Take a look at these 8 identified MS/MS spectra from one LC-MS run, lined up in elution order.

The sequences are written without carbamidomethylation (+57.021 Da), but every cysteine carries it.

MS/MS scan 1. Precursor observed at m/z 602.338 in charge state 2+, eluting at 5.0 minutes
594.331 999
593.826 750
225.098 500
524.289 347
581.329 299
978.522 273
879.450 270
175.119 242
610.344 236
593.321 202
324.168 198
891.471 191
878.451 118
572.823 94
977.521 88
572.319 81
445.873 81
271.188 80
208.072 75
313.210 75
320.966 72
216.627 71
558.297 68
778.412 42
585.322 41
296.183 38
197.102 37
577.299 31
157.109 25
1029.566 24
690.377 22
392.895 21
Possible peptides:
  RRPAEPPPQR (prob. 90%)
Chemical formula: C51H86N20O14
Backbone bonds with an ion: 4 of 9
Protein's organism: Frankia alni
Fragment assignments:
594.331 999 y5
593.826 750 precursor-NH3^2+
225.098 500 ?
524.289 347 y9^2+
581.329 299 ?
978.522 273 ?
879.450 270 ?
175.119 242 y1
610.344 236 b5
593.321 202 b5-NH3
324.168 198 ?
891.471 191 y8
878.451 118 ?
572.823 94 ?
977.521 88 ?
572.319 81 ?
445.873 81 ?
271.188 80 ?
208.072 75 ?
313.210 75 b2
320.966 72 ?
216.627 71 ?
558.297 68 ?
778.412 42 ?
585.322 41 ?
296.183 38 b2-NH3
197.102 37 ?
577.299 31 ?
157.109 25 y1-H2O
1029.566 24 b9
690.377 22 ?
392.895 21 ?
Probably co-isolated: SHVTSACGVKR [z=2] - b2 225.10 | b3 324.17 | y6 690.38 | y8 878.45 | y9 977.52

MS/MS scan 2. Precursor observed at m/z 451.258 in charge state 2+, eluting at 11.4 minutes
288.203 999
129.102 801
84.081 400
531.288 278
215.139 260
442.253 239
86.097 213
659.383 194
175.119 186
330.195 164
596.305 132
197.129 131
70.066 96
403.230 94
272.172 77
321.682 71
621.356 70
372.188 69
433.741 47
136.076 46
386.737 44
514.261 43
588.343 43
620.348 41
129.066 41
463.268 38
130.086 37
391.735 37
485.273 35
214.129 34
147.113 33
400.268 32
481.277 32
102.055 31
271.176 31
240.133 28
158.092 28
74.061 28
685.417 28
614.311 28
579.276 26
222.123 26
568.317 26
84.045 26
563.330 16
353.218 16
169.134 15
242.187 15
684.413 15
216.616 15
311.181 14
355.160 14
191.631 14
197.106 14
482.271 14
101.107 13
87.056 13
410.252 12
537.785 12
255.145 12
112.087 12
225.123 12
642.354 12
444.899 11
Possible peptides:
  EIKQDIR (prob. 99%)
Chemical formula: C38H68N12O13
Backbone bonds with an ion: 6 of 6
Protein's organism: Frankia alni
Fragment assignments:
288.203 999 y2
129.102 801 ?
84.081 400 immonium K-NH3
531.288 278 y4
215.139 260 a2
442.253 239 precursor-H2O^2+
86.097 213 immonium L/I
659.383 194 y5
175.119 186 y1
330.195 164 y5^2+
596.305 132 b5-H2O
197.129 131 ?
70.066 96 ?
403.230 94 y3
272.172 77 ?
321.682 71 y5-NH3^2+
621.356 70 ?
372.188 69 internal KQD
433.741 47 ?
136.076 46 ?
386.737 44 y6^2+
514.261 43 y4-NH3
588.343 43 ?
620.348 41 ?
129.066 41 ?
463.268 38 ?
130.086 37 ?
391.735 37 ?
485.273 35 internal IKQD
214.129 34 ?
147.113 33 ?
400.268 32 ?
481.277 32 b4-H2O
102.055 31 a1
271.176 31 y2-NH3
240.133 28 ?
158.092 28 y1-NH3
74.061 28 ?
685.417 28 ?
614.311 28 b5
579.276 26 ?
222.123 26 ?
568.317 26 ?
84.045 26 immonium E-H2O
563.330 16 ?
353.218 16 b3-H2O
169.134 15 ?
242.187 15 internal IK
684.413 15 ?
216.616 15 ?
311.181 14 ?
355.160 14 ?
191.631 14 ?
197.106 14 ?
482.271 14 ?
101.107 13 immonium K
87.056 13 ?
410.252 12 ?
537.785 12 ?
255.145 12 ?
112.087 12 immonium R-NH3
225.123 12 b2-H2O
642.354 12 y5-NH3
444.899 11 ?
Probably co-isolated: GRPVTGPGNRPLK [z=3] - y1 147.11 | b2 214.13 | b3 311.18 | b4 410.25 | b6 568.32 | y6 684.41

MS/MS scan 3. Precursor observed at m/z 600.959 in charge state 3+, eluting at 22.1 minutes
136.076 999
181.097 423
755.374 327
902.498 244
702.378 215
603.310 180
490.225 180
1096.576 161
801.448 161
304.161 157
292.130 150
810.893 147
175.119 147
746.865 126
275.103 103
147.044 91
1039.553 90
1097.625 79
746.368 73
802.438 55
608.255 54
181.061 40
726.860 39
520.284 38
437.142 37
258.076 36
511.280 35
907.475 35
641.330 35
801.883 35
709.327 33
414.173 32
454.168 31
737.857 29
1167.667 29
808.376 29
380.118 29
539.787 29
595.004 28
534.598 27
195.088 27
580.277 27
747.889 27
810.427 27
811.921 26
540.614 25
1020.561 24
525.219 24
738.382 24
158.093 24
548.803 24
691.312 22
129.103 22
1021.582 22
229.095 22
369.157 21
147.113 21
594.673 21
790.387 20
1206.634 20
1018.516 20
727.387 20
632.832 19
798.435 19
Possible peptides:
  YQGGNNAGHTVVIGEER (prob. 99%)
Chemical formula: C75H117N25O27
Backbone bonds with an ion: 12 of 16
Protein's organism: Frankia alni
Fragment assignments:
136.076 999 immonium Y
181.097 423 ?
755.374 327 y15^2+
902.498 244 y8
702.378 215 y6
603.310 180 y5
490.225 180 y4
1096.576 161 y10
801.448 161 y7
304.161 157 y2
292.130 150 b2
810.893 147 y16-NH3^2+
175.119 147 y1
746.865 126 y15-NH3^2+
275.103 103 b2-NH3
147.044 91 ?
1039.553 90 y9
1097.625 79 ?
746.368 73 y15-H2O^2+
802.438 55 ?
608.255 54 ?
181.061 40 ?
726.860 39 y14^2+
520.284 38 y9^2+
437.142 37 ?
258.076 36 ?
511.280 35 y9-H2O^2+
907.475 35 ?
641.330 35 y12^2+
801.883 35 ?
709.327 33 ?
414.173 32 ?
454.168 31 ?
737.857 29 ?
1167.667 29 ?
808.376 29 ?
380.118 29 ?
539.787 29 y10-H2O^2+
595.004 28 ?
534.598 27 ?
195.088 27 internal GH
580.277 27 ?
747.889 27 ?
810.427 27 ?
811.921 26 ?
540.614 25 ?
1020.561 24 ?
525.219 24 ?
738.382 24 ?
158.093 24 y1-NH3
548.803 24 ?
691.312 22 ?
129.103 22 ?
1021.582 22 ?
229.095 22 internal NN
369.157 21 ?
147.113 21 ?
594.673 21 ?
790.387 20 ?
1206.634 20 ?
1018.516 20 ?
727.387 20 ?
632.832 19 ?
798.435 19 ?

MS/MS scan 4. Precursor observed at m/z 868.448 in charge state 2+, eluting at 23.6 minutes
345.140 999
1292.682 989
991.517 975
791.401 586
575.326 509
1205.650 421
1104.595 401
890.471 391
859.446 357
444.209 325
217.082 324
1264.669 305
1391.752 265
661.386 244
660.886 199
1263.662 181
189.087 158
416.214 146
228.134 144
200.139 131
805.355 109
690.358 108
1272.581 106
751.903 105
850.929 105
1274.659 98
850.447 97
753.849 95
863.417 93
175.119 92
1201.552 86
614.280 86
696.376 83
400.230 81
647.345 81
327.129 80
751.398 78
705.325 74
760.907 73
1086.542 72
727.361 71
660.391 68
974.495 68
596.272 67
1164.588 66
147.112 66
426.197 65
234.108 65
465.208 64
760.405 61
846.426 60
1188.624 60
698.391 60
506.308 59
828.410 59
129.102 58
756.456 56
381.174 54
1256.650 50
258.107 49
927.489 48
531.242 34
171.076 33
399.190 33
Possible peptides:
  SEQVSTLTVTDNRTGK (prob. 99%)
Chemical formula: C70H122N22O29
Backbone bonds with an ion: 11 of 15
Protein's organism: Frankia alni
Fragment assignments:
345.140 999 b3
1292.682 989 y12
991.517 975 y9
791.401 586 y7
575.326 509 y5
1205.650 421 y11
1104.595 401 y10
890.471 391 y8
859.446 357 precursor-H2O^2+
444.209 325 b4
217.082 324 b2
1264.669 305 ?
1391.752 265 y13
661.386 244 ?
660.886 199 ?
1263.662 181 ?
189.087 158 a2
416.214 146 a4
228.134 144 internal QV
200.139 131 internal QV-CO
805.355 109 ?
690.358 108 y6
1272.581 106 ?
751.903 105 y14-H2O^2+ isotope
850.929 105 ?
1274.659 98 y12-H2O
850.447 97 ?
753.849 95 ?
863.417 93 ?
175.119 92 ?
1201.552 86 ?
614.280 86 b6-H2O
696.376 83 y13^2+
400.230 81 ?
647.345 81 ?
327.129 80 b3-H2O
751.398 78 y14-H2O^2+
705.325 74 ?
760.907 73 y14^2+ isotope
1086.542 72 ?
727.361 71 b7-H2O
660.391 68 ?
974.495 68 y9-NH3
596.272 67 ?
1164.588 66 ?
147.112 66 y1
426.197 65 b4-H2O
234.108 65 ?
465.208 64 ?
760.405 61 y14^2+
846.426 60 b8
1188.624 60 y11-NH3
698.391 60 ?
506.308 59 ?
828.410 59 b8-H2O
129.102 58 y1-H2O
756.456 56 ?
381.174 54 ?
1256.650 50 ?
258.107 49 internal EQ
927.489 48 ?
531.242 34 b5
171.076 33 ?
399.190 33 ?

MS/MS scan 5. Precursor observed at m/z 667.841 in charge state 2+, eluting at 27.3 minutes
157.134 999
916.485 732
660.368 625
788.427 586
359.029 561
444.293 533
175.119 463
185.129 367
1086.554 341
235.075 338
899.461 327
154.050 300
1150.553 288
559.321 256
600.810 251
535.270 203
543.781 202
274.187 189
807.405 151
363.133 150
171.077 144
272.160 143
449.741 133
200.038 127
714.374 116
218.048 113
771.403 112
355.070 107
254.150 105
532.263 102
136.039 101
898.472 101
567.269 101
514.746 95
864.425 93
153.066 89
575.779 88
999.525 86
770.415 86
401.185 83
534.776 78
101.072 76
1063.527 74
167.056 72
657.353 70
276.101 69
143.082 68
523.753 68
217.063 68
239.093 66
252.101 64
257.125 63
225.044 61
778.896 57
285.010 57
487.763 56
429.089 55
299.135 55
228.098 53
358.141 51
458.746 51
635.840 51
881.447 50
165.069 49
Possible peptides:
  AISM(ox)QQTDGLVR (prob. 99%)
Chemical formula: C54H95N17O20S
Backbone bonds with an ion: 9 of 11
Protein's organism: Frankia alni
Fragment assignments:
157.134 999 a2
916.485 732 y8
660.368 625 y6
788.427 586 y7
359.029 561 ?
444.293 533 y4
175.119 463 y1
185.129 367 b2
1086.554 341 y10-CH4SO
235.075 338 internal SM(ox)
899.461 327 y8-NH3
154.050 300 ?
1150.553 288 y10
559.321 256 y5
600.810 251 ?
535.270 203 ?
543.781 202 y10-CH4SO^2+
274.187 189 y2
807.405 151 ?
363.133 150 internal SM(ox)Q
171.077 144 ?
272.160 143 b3
449.741 133 y8-H2O^2+
200.038 127 ?
714.374 116 ?
218.048 113 ?
771.403 112 y7-NH3
355.070 107 ?
254.150 105 b3-H2O
532.263 102 y9^2+
136.039 101 ?
898.472 101 y8-H2O
567.269 101 y10-NH3^2+
514.746 95 ?
864.425 93 ?
153.066 89 ?
575.779 88 y10^2+
999.525 86 y9-CH4SO
770.415 86 y7-H2O
401.185 83 b4-H2O
534.776 78 ?
101.072 76 immonium Q
1063.527 74 y9
167.056 72 ?
657.353 70 ?
276.101 69 internal M(ox)Q
143.082 68 ?
523.753 68 y9-NH3^2+
217.063 68 internal SM(ox)-H2O
239.093 66 ?
252.101 64 ?
257.125 63 internal QQ
225.044 61 ?
778.896 57 ?
285.010 57 ?
487.763 56 ?
429.089 55 ?
299.135 55 ?
228.098 53 ?
358.141 51 ?
458.746 51 y8^2+
635.840 51 precursor-CH4SO^2+
881.447 50 ?
165.069 49 ?

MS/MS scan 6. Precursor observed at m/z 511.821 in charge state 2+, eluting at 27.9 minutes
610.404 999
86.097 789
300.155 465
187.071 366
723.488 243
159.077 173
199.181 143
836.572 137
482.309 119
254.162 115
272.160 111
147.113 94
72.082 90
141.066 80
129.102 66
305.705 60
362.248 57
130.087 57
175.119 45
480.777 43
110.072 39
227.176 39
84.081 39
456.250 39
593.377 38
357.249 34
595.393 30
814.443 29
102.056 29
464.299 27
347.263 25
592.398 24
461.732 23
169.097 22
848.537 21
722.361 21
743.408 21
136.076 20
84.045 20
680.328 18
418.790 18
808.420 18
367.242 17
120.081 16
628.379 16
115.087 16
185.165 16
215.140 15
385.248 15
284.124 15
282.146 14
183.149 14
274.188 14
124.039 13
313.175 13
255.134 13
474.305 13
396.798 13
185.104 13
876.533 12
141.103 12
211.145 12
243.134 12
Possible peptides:
  GEIIPRPIK (prob. 99%)
Chemical formula: C47H83N13O12
Backbone bonds with an ion: 5 of 8
Protein's organism: Frankia alni
Fragment assignments:
610.404 999 y5
86.097 789 immonium L/I
300.155 465 b3
187.071 366 b2
723.488 243 y6
159.077 173 a2
199.181 143 internal II-CO
836.572 137 y7
482.309 119 ?
254.162 115 internal PR
272.160 111 a3
147.113 94 y1
72.082 90 ?
141.066 80 ?
129.102 66 y1-H2O
305.705 60 y5^2+
362.248 57 y6^2+
130.087 57 y1-NH3
175.119 45 ?
480.777 43 ?
110.072 39 ?
227.176 39 internal II
84.081 39 immonium K-NH3
456.250 39 ?
593.377 38 y5-NH3
357.249 34 y3
595.393 30 ?
814.443 29 ?
102.056 29 immonium E
464.299 27 internal IPRP
347.263 25 ?
592.398 24 ?
461.732 23 ?
169.097 22 ?
848.537 21 a8
722.361 21 ?
743.408 21 ?
136.076 20 ?
84.045 20 immonium E-H2O
680.328 18 ?
418.790 18 y7^2+
808.420 18 ?
367.242 17 ?
120.081 16 ?
628.379 16 ?
115.087 16 ?
185.165 16 ?
215.140 15 internal EI-CO
385.248 15 ?
284.124 15 ?
282.146 14 b3-H2O
183.149 14 internal IP-CO
274.188 14 ?
124.039 13 ?
313.175 13 ?
255.134 13 ?
474.305 13 y8-H2O^2+
396.798 13 ?
185.104 13 ?
876.533 12 b8
141.103 12 ?
211.145 12 internal IP
243.134 12 internal EI

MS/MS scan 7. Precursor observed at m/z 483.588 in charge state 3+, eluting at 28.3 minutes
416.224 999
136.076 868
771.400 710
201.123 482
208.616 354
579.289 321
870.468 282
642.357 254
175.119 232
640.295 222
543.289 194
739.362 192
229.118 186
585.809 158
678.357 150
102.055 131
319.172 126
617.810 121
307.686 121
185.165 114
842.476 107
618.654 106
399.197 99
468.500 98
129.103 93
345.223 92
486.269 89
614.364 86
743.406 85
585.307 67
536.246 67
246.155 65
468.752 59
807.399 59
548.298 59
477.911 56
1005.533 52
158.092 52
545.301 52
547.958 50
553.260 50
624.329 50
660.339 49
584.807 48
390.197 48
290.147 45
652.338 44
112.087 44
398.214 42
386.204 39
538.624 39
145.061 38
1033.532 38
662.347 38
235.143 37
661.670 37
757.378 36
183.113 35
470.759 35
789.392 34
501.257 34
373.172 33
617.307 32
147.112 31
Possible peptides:
  IRTDGVEVYPGSR (prob. 99%)
Chemical formula: C62H101N19O21
Backbone bonds with an ion: 8 of 12
Protein's organism: Frankia alni
Fragment assignments:
416.224 999 y4
136.076 868 immonium Y
771.400 710 b7
201.123 482 internal VE-CO
208.616 354 y4^2+
579.289 321 y5
870.468 282 b8
642.357 254 b6
175.119 232 y1
640.295 222 ?
543.289 194 b5
739.362 192 ?
229.118 186 internal VE
585.809 158 ?
678.357 150 y6
102.055 131 immonium E
319.172 126 y3
617.810 121 ?
307.686 121 ?
185.165 114 ?
842.476 107 a8
618.654 106 ?
399.197 99 y4-NH3
468.500 98 ?
129.103 93 ?
345.223 92 ?
486.269 89 b4
614.364 86 a6
743.406 85 a7
585.307 67 b11-H2O^2+
536.246 67 ?
246.155 65 ?
468.752 59 ?
807.399 59 y7
548.298 59 ?
477.911 56 precursor-NH3^3+
1005.533 52 a9
158.092 52 y1-NH3
545.301 52 ?
547.958 50 ?
553.260 50 ?
624.329 50 ?
660.339 49 ?
584.807 48 ?
390.197 48 ?
290.147 45 y5^2+
652.338 44 ?
112.087 44 immonium R-NH3
398.214 42 y4-H2O
386.204 39 b7^2+
538.624 39 ?
145.061 38 internal GS
1033.532 38 b9
662.347 38 ?
235.143 37 ?
661.670 37 ?
757.378 36 ?
183.113 35 ?
470.759 35 ?
789.392 34 y7-H2O
501.257 34 ?
373.172 33 internal TDGV
617.307 32 ?
147.112 31 ?

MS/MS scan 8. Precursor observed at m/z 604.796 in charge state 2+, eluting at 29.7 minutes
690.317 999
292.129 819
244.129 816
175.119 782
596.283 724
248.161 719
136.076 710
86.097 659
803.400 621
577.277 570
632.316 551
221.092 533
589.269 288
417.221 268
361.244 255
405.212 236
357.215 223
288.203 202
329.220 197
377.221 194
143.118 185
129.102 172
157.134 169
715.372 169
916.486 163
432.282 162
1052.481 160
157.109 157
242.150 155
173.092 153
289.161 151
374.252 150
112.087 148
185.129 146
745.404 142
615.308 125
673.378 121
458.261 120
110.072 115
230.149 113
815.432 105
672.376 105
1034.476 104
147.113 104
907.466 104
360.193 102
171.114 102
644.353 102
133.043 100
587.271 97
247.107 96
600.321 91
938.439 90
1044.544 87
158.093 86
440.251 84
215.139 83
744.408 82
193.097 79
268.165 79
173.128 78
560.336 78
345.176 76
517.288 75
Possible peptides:
  RNFVDLCER (prob. 99%)
Chemical formula: C50H81N17O16S
Backbone bonds with an ion: 6 of 8
Protein's organism: Frankia alni
Fragment assignments:
690.317 999 ?
292.129 819 ?
244.129 816 ?
175.119 782 y1
596.283 724 precursor-NH3^2+
248.161 719 ?
136.076 710 ?
86.097 659 immonium L/I
803.400 621 ?
577.277 570 y4
632.316 551 b5
221.092 533 ?
589.269 288 ?
417.221 268 ?
361.244 255 ?
405.212 236 ?
357.215 223 ?
288.203 202 ?
329.220 197 ?
377.221 194 ?
143.118 185 ?
129.102 172 ?
157.134 169 ?
715.372 169 ?
916.486 163 ?
432.282 162 ?
1052.481 160 y8
157.109 157 y1-H2O
242.150 155 ?
173.092 153 ?
289.161 151 ?
374.252 150 ?
112.087 148 immonium R-NH3
185.129 146 ?
745.404 142 b6
615.308 125 ?
673.378 121 ?
458.261 120 ?
110.072 115 ?
230.149 113 ?
815.432 105 ?
672.376 105 ?
1034.476 104 b8
147.113 104 ?
907.466 104 ?
360.193 102 ?
171.114 102 ?
644.353 102 ?
133.043 100 immonium C(cam)
587.271 97 ?
247.107 96 ?
600.321 91 ?
938.439 90 y7
1044.544 87 ?
158.093 86 y1-NH3
440.251 84 ?
215.139 83 ?
744.408 82 ?
193.097 79 ?
268.165 79 ?
173.128 78 ?
560.336 78 ?
345.176 76 ?
517.288 75 b4

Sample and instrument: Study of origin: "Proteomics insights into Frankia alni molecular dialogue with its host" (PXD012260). The sample analysed here came from Frankia alni ACN14a. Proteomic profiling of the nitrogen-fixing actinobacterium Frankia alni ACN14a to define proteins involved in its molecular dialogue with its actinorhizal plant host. Sample details: strain: ACN14a. Enzyme used for proteolysis: trypsin. Instrument of acquisition: Q Exactive.